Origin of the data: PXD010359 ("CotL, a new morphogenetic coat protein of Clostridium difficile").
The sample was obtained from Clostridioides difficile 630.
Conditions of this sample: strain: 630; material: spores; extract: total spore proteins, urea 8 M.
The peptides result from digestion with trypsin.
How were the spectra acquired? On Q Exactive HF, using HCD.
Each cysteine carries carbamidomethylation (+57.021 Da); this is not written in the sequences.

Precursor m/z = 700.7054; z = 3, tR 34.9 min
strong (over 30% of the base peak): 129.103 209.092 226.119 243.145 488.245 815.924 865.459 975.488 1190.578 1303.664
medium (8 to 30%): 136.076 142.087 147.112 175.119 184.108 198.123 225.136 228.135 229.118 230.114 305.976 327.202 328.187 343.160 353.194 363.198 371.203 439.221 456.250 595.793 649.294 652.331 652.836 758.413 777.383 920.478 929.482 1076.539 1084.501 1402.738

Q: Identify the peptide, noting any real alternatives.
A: NKQVDIVINTPTKGNDSTR
How sure: 0.99

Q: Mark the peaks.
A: 175.119 y1 +R; 363.198 y3 +ST; 649.294 y6 +GND; 777.383 y7 +K; 975.488 y9 +PT; 488.245 y9^2; 1076.539 y10 +T; 1190.578 y11 +N; 595.793 y11^2; 1303.664 y12 +I; 652.331 y12^2; 1402.738 y13 +V; 758.413 y14^2 +I; 815.924 y15^2 +D; 865.459 y16^2 +V; 929.482 y17^2 +Q; 243.145 b2 +NK; 371.203 b3 +Q; 920.478 y17-H2O^2; 225.136 b2-H2O; 226.119 b2-NH3; 353.194 b3-H2O; 228.135 int QV; 229.118 int DI; 327.202 int VIN; 328.187 int VDI; 343.160 int QVD; 652.836 y12^2 isotope